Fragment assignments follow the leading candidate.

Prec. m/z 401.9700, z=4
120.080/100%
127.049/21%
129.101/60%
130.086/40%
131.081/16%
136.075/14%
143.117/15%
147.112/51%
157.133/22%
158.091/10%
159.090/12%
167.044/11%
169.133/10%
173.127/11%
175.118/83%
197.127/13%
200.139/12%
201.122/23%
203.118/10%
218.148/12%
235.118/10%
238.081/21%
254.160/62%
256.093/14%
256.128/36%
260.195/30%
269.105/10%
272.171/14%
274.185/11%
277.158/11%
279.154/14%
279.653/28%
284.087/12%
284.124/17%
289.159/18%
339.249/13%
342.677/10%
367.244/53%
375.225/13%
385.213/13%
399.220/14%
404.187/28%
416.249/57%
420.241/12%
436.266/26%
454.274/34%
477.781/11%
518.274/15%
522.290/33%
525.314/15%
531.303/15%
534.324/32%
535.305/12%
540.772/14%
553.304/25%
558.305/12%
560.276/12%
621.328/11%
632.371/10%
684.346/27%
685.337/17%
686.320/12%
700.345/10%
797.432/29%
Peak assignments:
147.112 → y1+
218.148 → y2+
416.249 → y4+
553.304 → y5+
277.158 → y5++
684.346 → y6+
342.677 → y6++
797.432 → y7+
399.220 → y7++
540.772 → y10++
254.160 → b2+
367.244 → b3+
454.274 → b4+
525.314 → b5+
129.101 → y1-H2O+
130.086 → y1-NH3+
200.139 → y2-H2O+
201.122 → y2-NH3+
535.305 → y5-H2O+
175.118 → b3-H2O++
436.266 → b4-H2O+
518.274 → b10-NH3++
339.249 → a3+
235.118 → HP internal
238.081 → ADS(-h2o)-H2O internal
256.093 → ADS(-h2o) internal
269.105 → MH internal
284.124 → DS(-h2o)V internal
Top candidate: RPISADS(-h2o)VIMHPTAK (weak, 45%); RPISAD(-h2o)SVIMHPTAK (weak, 40%)
Observed mass: 1603.851 Da

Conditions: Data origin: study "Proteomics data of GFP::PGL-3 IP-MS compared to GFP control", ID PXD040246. Source organism: Caenorhabditis elegans. Recorded for this sample: material: embryos; treatment: heat stress (26 °C); extract: GFP-Trap immunoprecipitation. Protease: trypsin. Data were collected with HCD fragmentation on Orbitrap Exploris 480.